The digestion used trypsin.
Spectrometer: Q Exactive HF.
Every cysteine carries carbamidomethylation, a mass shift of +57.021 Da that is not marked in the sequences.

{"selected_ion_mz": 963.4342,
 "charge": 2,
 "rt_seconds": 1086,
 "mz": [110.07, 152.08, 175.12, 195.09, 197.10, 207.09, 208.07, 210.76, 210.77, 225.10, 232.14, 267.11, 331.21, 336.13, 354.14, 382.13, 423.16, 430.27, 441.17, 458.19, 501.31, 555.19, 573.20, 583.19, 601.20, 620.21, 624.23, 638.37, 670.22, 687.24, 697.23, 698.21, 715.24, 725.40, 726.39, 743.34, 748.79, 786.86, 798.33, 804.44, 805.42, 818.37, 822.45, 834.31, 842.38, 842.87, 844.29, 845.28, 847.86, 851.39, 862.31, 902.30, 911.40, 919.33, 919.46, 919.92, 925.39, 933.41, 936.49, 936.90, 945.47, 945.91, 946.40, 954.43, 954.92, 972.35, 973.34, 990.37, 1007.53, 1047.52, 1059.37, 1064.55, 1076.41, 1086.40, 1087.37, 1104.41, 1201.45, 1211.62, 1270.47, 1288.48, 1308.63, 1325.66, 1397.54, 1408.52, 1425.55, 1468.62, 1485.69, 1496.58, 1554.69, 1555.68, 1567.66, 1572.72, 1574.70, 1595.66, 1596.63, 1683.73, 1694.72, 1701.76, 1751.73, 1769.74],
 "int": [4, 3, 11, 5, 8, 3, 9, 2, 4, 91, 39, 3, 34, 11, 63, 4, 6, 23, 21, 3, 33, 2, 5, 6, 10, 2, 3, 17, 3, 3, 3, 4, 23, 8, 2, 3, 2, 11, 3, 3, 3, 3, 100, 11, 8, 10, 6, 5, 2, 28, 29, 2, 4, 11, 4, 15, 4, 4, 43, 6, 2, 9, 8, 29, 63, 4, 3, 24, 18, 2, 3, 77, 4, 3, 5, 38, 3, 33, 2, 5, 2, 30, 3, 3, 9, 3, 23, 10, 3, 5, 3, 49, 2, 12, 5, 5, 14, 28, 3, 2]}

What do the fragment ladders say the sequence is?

Precursor m/z = 963.4342, charge = 2+, neutral mass = 1924.854 Da.

y fragments, read from the C-terminus, starting with one water and one proton (19.018):
y1 175.12: +156.10 = R
y2 232.14: +57.02 = G
y3 331.21: +99.07 = V
y4 430.27: +99.06 = V
y5 501.31: +71.04 = A
y6 638.37: +137.06 = H
y7 725.40: +87.03 = S
y8 822.45: +97.05 = P
y9 936.49: +114.04 = N
y10 1007.53: +71.04 = A
y11 1064.55: +57.02 = G
y12 1211.62: +147.07 = F
y13 1325.66: +114.04 = N
y14 1485.69: +160.03 = C(+57.02)
y15 1572.72: +87.03 = S
y16 1701.76: +129.04 = E
MH+ - last y ion: 224.10 = perhaps H + S (order unknown)

b series, reading in from the N-terminus, initial value a proton (1.007):
b2 225.10: +224.09 = perhaps H + S (order unknown)
b3 354.14: +129.04 = E
b4 441.17: +87.03 = S
b5 601.20: +160.03 = C(+57.02)
b6 715.24: +114.04 = N
b7 862.31: +147.07 = F
b8 919.33: +57.02 = G
b9 990.37: +71.04 = A
b10 1104.41: +114.04 = N
b ion 1425.55: +321.14 = a gap of unknown composition
b ion 1496.58: +71.03 = A
b ion 1595.66: +99.08 = V
b ion 1694.72: +99.06 = V
b ion 1751.73: +57.01 = G
Step from the final b ion to the whole peptide (MH+ - H2O): 156.12 = R

Putting the steps together: [224.09]ESCNFGANPSHAVVGR. This is not a full sequence.

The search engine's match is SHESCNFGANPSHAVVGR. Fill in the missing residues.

SH weighs 224.091, for the gap of 224.09.
Its calculated mass is 1924.860 Da, and the precursor gives 1924.854.

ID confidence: 99%
Annotation: 175.12 y1, 232.14 y2, 331.21 y3, 430.27 y4, 501.31 y5, 638.37 y6, 725.40 y7, 822.45 y8, 936.49 y9, 1007.53 y10, 1064.55 y11, 1211.62 y12, 1325.66 y13, 1485.69 y14, 743.34 y14^2+, 1572.72 y15, 786.86 y15^2+, 1701.76 y16, 851.39 y16^2+, 919.92 y17^2+, 225.10 b2, 354.14 b3, 441.17 b4, 601.20 b5, 715.24 b6, 862.31 b7, 919.33 b8, 990.37 b9, 1104.41 b10, 1425.55 b13, 1496.58 b14, 1595.66 b15, 798.33 b15^2+, 1694.72 b16, 847.86 b16^2+, 1751.73 b17, 804.44 y8-18, 805.42 y8-17, 919.46 y9-17, 1047.52 y11-17, 1308.63 y13-17, 842.38 y16-18^2+, 842.87 y16-17^2+, 911.40 y17-17^2+, 207.09 b2-18, 336.13 b3-18, 423.16 b4-18, 583.19 b5-18, 697.23 b6-18, 698.21 b6-17, 844.29 b7-18, 845.28 b7-17, 972.35 b9-18, 973.34 b9-17, 1086.40 b10-18, 1087.37 b10-17, 1270.47 b12-18, 1408.52 b13-17, 197.10 a2, 573.20 a5, 834.31 a7, 1567.66 a15, 954.43 prec-18^2+, 954.92 prec-17^2+, 267.11 internal-HE, 110.07 imm(H)